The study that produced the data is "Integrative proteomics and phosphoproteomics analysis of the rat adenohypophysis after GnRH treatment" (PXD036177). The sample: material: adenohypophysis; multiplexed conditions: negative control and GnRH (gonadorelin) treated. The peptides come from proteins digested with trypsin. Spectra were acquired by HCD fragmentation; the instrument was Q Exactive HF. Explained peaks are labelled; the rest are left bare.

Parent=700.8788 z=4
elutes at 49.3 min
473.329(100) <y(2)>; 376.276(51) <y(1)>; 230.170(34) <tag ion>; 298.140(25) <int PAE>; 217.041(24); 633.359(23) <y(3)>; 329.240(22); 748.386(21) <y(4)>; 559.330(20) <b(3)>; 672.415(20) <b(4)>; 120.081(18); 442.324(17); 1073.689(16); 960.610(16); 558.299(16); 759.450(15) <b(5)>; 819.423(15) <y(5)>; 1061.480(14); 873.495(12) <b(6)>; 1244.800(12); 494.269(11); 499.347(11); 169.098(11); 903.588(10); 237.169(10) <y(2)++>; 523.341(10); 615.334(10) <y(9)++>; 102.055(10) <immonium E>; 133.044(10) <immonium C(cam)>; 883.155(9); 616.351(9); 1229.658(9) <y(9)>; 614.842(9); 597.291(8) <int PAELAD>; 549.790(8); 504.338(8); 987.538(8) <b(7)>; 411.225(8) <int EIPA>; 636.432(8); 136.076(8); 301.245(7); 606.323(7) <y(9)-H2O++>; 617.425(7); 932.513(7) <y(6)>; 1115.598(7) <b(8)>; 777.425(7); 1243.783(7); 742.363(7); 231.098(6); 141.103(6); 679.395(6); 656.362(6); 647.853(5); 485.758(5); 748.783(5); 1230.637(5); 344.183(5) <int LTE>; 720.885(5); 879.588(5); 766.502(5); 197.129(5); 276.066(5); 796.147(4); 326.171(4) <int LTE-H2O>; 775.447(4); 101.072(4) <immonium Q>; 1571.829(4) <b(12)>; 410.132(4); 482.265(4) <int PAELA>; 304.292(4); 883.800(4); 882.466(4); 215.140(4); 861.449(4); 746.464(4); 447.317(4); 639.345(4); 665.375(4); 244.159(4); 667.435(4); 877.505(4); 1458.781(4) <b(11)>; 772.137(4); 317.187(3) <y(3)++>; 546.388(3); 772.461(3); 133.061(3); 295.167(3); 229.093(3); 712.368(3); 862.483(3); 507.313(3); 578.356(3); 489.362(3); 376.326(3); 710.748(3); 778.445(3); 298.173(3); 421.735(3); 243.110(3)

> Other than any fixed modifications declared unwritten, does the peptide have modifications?
Yes, it has a TMT 6/10/11-plex tag on the N-terminus, carbamidomethylation on C19 and a TMT 6/10/11-plex tag on K21.

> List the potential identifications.
[+229.1629]-TLDLSNNQLTEIPAELADC[+57.0215]PK[+229.1629]
Conf.: 0.99
Close rivals: none
Probably co-isolated: [+229.1629]-VLGPAVIFK[+229.1629] [z=2] - 442.324 [b(2)], 499.347 [b(3)], 636.432 [y(3)], 667.435 [b(5)], 766.502 [b(6)], 879.588 [b(7)], 903.588 [y(6)], 960.610 [y(7)]